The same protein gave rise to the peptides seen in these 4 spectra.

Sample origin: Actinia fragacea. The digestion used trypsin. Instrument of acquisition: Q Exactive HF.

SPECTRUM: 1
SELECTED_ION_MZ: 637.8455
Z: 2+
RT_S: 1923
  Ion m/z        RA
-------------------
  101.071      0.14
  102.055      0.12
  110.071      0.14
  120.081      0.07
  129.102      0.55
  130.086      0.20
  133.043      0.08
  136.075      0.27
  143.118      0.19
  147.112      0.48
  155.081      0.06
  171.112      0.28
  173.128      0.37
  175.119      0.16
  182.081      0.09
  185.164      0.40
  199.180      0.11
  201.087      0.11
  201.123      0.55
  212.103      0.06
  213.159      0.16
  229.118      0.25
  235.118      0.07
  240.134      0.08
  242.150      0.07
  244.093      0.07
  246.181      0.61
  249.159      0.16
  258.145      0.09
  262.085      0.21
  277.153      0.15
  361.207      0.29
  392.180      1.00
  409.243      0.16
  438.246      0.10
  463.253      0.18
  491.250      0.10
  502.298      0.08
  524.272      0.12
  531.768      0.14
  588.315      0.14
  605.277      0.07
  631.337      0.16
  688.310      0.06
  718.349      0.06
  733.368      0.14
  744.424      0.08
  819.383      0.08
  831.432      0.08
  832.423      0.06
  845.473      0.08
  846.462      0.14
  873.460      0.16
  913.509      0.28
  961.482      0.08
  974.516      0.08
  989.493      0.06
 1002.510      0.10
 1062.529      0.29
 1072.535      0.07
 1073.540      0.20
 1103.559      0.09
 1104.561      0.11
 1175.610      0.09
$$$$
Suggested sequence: VLTDLKDDVEK [almost certain]
Fragment annotation:
Imm-E 102.055
y1-H2O 129.102
y1-NH3 130.086
y1 147.112
a2 185.164
b2 213.159
y2-H2O 258.145
y9^2 531.768
y10^2 588.315
y5 605.277
y6 733.368
y7 846.462
y8 961.482
y9 1062.529
y10 1175.610

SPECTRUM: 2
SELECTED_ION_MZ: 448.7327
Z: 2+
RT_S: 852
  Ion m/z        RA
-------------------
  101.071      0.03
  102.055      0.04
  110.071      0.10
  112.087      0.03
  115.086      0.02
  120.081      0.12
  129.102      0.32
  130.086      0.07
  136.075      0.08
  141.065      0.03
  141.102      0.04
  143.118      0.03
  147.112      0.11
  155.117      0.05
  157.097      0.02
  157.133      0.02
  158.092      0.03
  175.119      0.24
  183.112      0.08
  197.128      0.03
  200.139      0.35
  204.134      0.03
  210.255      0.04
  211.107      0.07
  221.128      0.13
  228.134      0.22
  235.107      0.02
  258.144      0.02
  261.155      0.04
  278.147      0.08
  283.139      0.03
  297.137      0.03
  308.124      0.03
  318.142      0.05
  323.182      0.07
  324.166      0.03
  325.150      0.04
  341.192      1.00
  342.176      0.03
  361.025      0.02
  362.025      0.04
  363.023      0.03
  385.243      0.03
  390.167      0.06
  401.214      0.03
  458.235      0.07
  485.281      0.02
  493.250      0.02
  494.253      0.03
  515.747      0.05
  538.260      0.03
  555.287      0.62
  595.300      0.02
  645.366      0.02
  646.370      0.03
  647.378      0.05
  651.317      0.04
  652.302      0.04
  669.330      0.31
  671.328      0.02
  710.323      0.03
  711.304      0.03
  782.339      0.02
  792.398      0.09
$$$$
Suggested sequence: NLNPGPER [almost certain]
Fragment annotation:
Imm-E 102.055
Imm-R-NH3 112.087
y1-NH3 158.092
y1 175.119
a2 200.139
b2-NH3 211.107
b2 228.134
y5^2 278.147
b3-H2O 324.166
b3-NH3 325.150
b3 342.176
y3 401.214
y4 458.235
y5-NH3 538.260
y5 555.287
y6-H2O 651.317
y6-NH3 652.302
y6 669.330

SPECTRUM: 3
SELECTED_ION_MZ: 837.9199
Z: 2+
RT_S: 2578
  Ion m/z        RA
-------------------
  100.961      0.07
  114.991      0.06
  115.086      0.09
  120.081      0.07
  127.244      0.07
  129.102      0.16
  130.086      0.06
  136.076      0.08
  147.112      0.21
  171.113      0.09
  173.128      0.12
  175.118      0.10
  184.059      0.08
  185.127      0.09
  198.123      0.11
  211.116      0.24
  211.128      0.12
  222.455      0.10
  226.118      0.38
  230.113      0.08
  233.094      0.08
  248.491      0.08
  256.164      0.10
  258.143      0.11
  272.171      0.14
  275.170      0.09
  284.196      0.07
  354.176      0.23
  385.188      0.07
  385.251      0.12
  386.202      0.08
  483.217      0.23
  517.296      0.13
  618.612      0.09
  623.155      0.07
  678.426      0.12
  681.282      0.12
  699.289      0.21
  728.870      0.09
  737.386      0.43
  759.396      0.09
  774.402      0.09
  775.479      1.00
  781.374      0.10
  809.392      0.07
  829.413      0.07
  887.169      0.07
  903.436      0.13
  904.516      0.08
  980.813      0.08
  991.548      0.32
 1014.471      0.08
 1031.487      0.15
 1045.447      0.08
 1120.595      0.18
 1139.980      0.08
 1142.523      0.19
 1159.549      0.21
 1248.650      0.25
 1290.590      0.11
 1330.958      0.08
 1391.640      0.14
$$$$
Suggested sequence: IGITMQQEEQIEQK [almost certain]
Fragment annotation:
y1-H2O 129.102
y1-NH3 130.086
y1 147.112
b2 171.113
y2-NH3 258.143
y2 275.170
b3 284.196
y3-H2O 386.202
y4 517.296
y6 774.402
y13^2 781.374
parent-NH3^2 829.413
y7 903.436
y8-NH3 1014.471
y8 1031.487
y9-NH3 1142.523
y9 1159.549
y10 1290.590
y11 1391.640

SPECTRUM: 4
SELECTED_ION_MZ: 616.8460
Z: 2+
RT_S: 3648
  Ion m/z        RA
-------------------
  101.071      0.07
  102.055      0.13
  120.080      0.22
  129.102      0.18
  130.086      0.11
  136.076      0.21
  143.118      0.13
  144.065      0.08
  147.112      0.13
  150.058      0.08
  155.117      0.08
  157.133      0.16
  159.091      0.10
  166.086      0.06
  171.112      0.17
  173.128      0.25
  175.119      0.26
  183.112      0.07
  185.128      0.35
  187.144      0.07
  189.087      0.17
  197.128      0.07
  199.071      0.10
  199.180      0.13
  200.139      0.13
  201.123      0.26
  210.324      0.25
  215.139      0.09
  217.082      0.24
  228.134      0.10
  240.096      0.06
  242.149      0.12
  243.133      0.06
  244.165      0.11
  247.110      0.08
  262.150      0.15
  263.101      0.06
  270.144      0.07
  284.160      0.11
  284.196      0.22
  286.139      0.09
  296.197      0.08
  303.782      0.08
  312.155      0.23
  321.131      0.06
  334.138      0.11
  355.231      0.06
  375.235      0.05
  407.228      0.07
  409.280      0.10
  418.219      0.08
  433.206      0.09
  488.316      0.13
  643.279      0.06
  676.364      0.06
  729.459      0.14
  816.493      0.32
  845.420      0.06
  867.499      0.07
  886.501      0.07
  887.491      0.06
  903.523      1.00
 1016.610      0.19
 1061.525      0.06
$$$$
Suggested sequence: DTISSLQLLSR [almost certain]
Fragment annotation:
Imm-Q 101.071
y1 175.119
a2 189.087
b2-H2O 199.071
b2 217.082
y2 262.150
b3-H2O 312.155
int(LQL) 355.231
y3 375.235
y4 488.316
y6 729.459
y7 816.493
y8-NH3 886.501
y8 903.523
y9 1016.610

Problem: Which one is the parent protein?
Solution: Nesprin-1-like (LOC116308019, A0A6P8J3K3, Actinia tenebrosa).